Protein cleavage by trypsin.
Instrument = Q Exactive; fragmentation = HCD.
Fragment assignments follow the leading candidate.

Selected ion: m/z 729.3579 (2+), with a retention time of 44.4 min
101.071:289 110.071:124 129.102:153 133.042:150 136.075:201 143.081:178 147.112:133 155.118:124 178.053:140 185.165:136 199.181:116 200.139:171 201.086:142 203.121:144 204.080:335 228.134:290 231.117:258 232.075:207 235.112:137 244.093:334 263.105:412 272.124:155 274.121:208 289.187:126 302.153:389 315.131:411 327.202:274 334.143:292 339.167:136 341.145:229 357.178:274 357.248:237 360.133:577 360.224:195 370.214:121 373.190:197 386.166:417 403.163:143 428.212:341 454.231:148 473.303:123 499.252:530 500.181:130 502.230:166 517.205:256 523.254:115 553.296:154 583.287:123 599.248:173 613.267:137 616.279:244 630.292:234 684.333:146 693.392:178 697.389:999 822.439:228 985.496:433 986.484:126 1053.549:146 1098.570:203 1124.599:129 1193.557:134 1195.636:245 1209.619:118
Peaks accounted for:
| m/z | ion |
|---|---|
| 147.112 | y1 |
| 289.187 | y3 |
| 360.224 | y4 |
| 473.303 | y5 |
| 693.392 | y7 |
| 822.439 | y8 |
| 985.496 | y9 |
| 232.075 | b2 |
| 360.133 | b3 |
| 129.102 | y1-H2O |
| 200.139 | y2-H2O |
| 1209.619 | y11-NH3 |
| 133.042 | a1 |
| 204.080 | a2 |
| 327.202 | IAAA internal |
| 101.071 | imm(Q) |
| 136.075 | imm(Y) |
Best candidate: C[Carbamidomethyl]AQLYEGYIAAAK
Chance of being right: 0.99
Error: -0.6 ppm
Explained intensity: 27%
Backbone bonds with an ion: 9 of 12